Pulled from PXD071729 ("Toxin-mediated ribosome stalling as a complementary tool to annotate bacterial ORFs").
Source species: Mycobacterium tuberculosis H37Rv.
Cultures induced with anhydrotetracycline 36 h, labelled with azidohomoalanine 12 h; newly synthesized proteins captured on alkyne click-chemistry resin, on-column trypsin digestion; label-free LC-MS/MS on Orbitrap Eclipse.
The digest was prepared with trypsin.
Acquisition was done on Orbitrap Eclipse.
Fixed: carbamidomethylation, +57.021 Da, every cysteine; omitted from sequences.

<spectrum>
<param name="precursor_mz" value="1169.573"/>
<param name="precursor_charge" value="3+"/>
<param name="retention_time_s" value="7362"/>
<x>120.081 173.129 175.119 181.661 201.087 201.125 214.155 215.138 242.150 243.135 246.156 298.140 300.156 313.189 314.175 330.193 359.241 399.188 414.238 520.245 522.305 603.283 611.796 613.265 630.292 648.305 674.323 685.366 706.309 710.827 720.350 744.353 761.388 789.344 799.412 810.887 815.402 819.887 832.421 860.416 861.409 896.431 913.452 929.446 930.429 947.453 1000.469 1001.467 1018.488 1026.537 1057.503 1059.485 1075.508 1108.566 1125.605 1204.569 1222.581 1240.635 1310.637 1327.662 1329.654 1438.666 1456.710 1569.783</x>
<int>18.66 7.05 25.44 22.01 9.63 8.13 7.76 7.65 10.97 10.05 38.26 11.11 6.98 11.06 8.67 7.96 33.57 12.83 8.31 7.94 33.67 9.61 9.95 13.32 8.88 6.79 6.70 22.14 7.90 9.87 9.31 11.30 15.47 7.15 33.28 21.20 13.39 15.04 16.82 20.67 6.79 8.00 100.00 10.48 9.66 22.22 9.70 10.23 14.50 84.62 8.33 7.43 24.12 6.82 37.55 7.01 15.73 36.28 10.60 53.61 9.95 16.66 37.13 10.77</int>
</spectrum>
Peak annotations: imm F 120.081; int(VT-CO) 173.129; y1 175.119; int(AE) 201.087; int(VT) 201.125; a2 214.155; int(EI-CO) 215.138; b2 242.150; int(EI) 243.135; y2 246.156; int(LAD) 300.156; b3 313.189; y3 359.241; b4 414.238; y4 522.305; b6-H2O 630.292; b6 648.305; y5 685.366; y12-NH3 2+ 720.350; b7-NH3 744.353; b7 761.388; y6 799.412; b8-NH3 815.402; b8 832.421; y7-NH3 896.431; y7 913.452; b9-H2O 929.446; b9-NH3 930.429; b9 947.453; b10-H2O 1000.469; b10-NH3 1001.467; b10 1018.488; y8 1026.537; b11-H2O 1057.503; b11 1075.508; y9 1125.605; b12-H2O 1204.569; b12 1222.581; y10 1240.635; y11-NH3 1310.637; y11 1327.662; b14 1438.666; y12 1456.710; y13 1569.783
ID: QLATSM(ox)LADAGFTDVTVAEIESDVLNNYYIAR
Probability correct: 0.99
Elemental formula: C153H240N38O54S
Calculated mass: 3505.6923 Da
Matched intensity: 80%
Bond coverage: 24 of 31
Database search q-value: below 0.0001
Species: Mycobacterium tuberculosis
Measured neutral mass: 3505.697 Da
Order not shown by the fragments: Q1-L2, S5-M6, T13-D14, V15-E19